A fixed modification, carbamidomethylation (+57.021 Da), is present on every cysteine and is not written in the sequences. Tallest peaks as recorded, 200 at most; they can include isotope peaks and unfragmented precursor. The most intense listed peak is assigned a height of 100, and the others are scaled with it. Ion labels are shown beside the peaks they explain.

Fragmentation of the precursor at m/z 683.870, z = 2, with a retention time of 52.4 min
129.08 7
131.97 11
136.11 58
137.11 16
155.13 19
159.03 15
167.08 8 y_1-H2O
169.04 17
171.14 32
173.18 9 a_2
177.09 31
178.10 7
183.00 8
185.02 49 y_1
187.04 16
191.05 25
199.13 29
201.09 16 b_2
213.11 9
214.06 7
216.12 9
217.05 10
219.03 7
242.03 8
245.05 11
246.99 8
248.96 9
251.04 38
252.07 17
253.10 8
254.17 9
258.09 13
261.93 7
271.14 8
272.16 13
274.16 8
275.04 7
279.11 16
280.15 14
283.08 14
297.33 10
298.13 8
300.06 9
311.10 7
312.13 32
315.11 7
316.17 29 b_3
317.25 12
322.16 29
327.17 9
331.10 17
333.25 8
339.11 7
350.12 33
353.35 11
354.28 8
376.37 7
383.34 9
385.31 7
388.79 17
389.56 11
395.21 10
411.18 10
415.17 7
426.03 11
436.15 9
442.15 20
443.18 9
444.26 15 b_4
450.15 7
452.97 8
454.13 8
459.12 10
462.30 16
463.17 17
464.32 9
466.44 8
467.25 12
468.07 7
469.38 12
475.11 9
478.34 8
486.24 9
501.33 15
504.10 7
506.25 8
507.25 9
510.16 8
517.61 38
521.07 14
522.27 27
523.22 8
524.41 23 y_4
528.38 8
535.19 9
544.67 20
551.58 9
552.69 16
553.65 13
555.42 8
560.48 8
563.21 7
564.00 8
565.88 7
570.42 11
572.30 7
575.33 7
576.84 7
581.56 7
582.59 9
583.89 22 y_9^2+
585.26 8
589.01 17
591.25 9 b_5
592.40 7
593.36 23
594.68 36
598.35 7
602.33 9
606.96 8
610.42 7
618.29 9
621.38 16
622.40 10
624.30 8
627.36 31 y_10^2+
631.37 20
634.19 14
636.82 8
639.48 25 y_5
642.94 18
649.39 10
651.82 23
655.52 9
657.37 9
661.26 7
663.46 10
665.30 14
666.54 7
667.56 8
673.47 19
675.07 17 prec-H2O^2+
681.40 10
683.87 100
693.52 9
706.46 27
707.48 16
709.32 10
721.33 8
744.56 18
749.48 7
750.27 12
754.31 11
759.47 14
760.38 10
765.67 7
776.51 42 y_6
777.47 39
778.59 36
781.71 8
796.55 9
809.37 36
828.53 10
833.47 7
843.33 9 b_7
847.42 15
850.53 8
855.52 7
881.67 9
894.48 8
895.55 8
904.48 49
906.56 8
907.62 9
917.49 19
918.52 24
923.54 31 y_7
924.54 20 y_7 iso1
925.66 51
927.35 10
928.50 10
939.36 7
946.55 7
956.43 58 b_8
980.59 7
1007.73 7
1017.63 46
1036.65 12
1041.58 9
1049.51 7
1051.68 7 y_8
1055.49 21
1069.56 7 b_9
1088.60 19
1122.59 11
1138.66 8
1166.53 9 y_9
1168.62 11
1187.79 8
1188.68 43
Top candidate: LSDQFHDILIR[Label:13C(6)15N(4)]
Match probability: 99%
PTMs: a heavy SILAC label on R11
Chemical formula: C55[13C]6H97N13[15N]4O18
Monoisotopic mass: 1365.7280 Da
Matched intensity: 15%
Bond coverage: 10 of 10
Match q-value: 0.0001
Organism: Homo sapiens

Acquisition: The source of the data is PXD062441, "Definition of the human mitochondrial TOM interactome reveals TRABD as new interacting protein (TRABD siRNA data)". Derived from Homo sapiens. Recorded for this sample: strain: HEK293 Flp-In T-REx; material: whole cell lysate; medium: SILAC DMEM high glucose with 10% dialyzed FBS; time: 72 h after siRNA transfection; silac mix: TRABD siRNA versus non-targeting siRNA. Proteins were cut into peptides with trypsin. Fragmentation: HCD; instrument: Orbitrap Ascend. Low-resolution MS/MS; allow 0.5 m/z on fragment masses.